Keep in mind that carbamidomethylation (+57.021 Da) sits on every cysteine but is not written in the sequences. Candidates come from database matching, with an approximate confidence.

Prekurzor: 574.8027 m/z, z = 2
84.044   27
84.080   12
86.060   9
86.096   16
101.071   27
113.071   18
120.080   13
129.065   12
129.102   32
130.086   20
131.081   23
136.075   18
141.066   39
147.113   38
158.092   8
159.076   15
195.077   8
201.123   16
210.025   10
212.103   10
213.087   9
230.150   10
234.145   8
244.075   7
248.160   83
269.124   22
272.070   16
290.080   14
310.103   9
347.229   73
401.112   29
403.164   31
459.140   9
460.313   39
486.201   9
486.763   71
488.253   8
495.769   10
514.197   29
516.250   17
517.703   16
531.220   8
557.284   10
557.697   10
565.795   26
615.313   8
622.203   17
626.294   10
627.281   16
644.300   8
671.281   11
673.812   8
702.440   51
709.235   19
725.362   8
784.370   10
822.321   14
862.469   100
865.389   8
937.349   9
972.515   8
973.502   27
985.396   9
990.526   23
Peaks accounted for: 147.113 is y1+ +K | 248.160 is y2+ +T | 347.229 is y3+ +V | 460.313 is y4+ +I | 702.440 is y6+ +EL | 862.469 is y7+ +C | 990.526 is y8+ +Q | 495.769 is y8++ | 159.076 is b2+ +GT | 129.102 is y1-H2O+ | 130.086 is y1-NH3+ | 230.150 is y2-H2O+ | 972.515 is y8-H2O+ | 973.502 is y8-NH3+ | 486.763 is y8-H2O++ | 141.066 is b2-H2O+ | 269.124 is b3-H2O+ | 671.281 is b6-H2O+ | 784.370 is b7-H2O+ | 131.081 is a2+ | 565.795 is parent-H2O++ | 201.123 is internal VT | 272.070 is internal CE-H2O | 290.080 is internal CE | 403.164 is internal CEL | 516.250 is internal CELI | 531.220 is internal QCEL | 84.044 is imm. E-H2O | 84.080 is imm. K-NH3 | 86.096 is imm. L/I | 101.071 is imm. Q
Top hit: GTQCELIVTK (99%)
Modified residues: only the fixed ones; Formula: C48H85N13O17S; Calculated mass: 1147.5907 Da; Explained intensity: 70%; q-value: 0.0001; Protein match: adenylate kinase (KIW84_010529, A0A9D5BE43); Location: 89-98; Organism: Pisum sativum; Stretches of unproven order: G1-T2, E5-L6

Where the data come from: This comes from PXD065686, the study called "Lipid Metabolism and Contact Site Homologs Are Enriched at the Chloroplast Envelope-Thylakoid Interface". Species sampled: Lathyrus oleraceus. The sample: material: chloroplast membrane fraction; extract: sucrose gradient membrane fraction, in-gel tryptic digest. Digestion of the proteins employed trypsin. The mass spectrometer was Orbitrap Eclipse.